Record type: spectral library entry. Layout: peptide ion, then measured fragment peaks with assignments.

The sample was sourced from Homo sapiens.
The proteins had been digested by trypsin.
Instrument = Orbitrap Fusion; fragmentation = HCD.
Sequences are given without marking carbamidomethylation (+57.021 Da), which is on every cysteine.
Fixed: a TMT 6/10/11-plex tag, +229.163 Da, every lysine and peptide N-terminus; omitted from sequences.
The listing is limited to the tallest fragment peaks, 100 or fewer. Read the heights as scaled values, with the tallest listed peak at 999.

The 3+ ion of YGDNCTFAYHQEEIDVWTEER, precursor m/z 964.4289
120.080 ... 816 immonium F; 133.043 ... 55 immonium C(cam); 136.075 ... 788 immonium Y; 155.092 ... 182; 158.092 ... 80 y1-NH3;
159.091 ... 152 immonium W; 166.060 ... 70; 175.118 ... 539 y1; 226.270 ... 251; 230.169 ... 324 tag ion;
241.082 ... 91 EE-H2O internal; 249.098 ... 85; 258.109 ... 51 QE internal; 259.092 ... 42 EE internal; 266.125 ... 221 HQ internal;
273.134 ... 133 YH-CO internal; 284.102 ... 58; 286.154 ... 61 y2-H2O; 287.135 ... 75 y2-NH3; 301.128 ... 179 YH internal;
304.161 ... 465 y2; 340.162 ... 74; 348.679 ... 98; 365.239 ... 52 a1; 370.121 ... 40;
372.165 ... 63 AYH internal; 374.672 ... 147; 377.156 ... 53 HQE-H2O internal; 387.150 ... 68 QEE internal; 393.234 ... 136 b1;
395.166 ... 47 HQE internal; 399.165 ... 48; 407.192 ... 75; 407.684 ... 108; 416.194 ... 391;
425.201 ... 295; 429.187 ... 71 YHQ internal; 433.202 ... 74 y3; 450.253 ... 89 b2; 461.696 ... 52;
517.225 ... 82 y4-NH3; 524.205 ... 75 HQEE internal; 534.252 ... 139 y4; 535.237 ... 156; 544.237 ... 49;
565.280 ... 524 b3; 597.247 ... 48; 598.234 ... 44; 679.321 ... 246 b4; 703.300 ... 60 y5-NH3;
720.331 ... 277 y5; 729.817 ... 91 b10²⁺; 730.321 ... 94 b10²⁺ iso1; 738.327 ... 89; 748.344 ... 156;
752.319 ... 63; 768.340 ... 93; 768.849 ... 101; 785.855 ... 97 y12²⁺; 793.842 ... 102 b11²⁺;
794.348 ... 114 b11²⁺ iso1; 811.360 ... 146 a5; 819.397 ... 853 y6; 839.355 ... 274 b5; 858.359 ... 113 b12²⁺;
896.374 ... 134; 912.411 ... 131 a6; 917.400 ... 55 y7-NH3; 922.388 ... 303 b6-H2O; 934.420 ... 296 y7;
940.402 ... 515 b6; 959.081 ... 47; 1036.942 ... 90 b15²⁺; 1037.446 ... 127 b15²⁺ iso1; 1043.452 ... 47;
1047.508 ... 297 y8; 1059.474 ... 199 a7; 1069.446 ... 65 b7-H2O; 1070.473 ... 51; 1086.467 ... 56 b16²⁺;
1087.469 ... 549 b7; 1130.509 ... 193 a8; 1140.502 ... 45 b8-H2O; 1157.505 ... 46; 1158.505 ... 999 b8;
1176.550 ... 345 y9; 1287.581 ... 125 y10-H2O; 1293.574 ... 185 a9; 1295.594 ... 42; 1305.590 ... 559 y10;
1321.572 ... 569 b9; 1397.608 ... 44; 1398.597 ... 45; 1415.644 ... 164 y11-H2O; 1416.622 ... 380 y11-NH3;
1433.655 ... 485 y11; 1570.699 ... 261 y12; 1733.775 ... 125 y13; 1735.762 ... 42; 1804.805 ... 55 y14
P(correct): 99%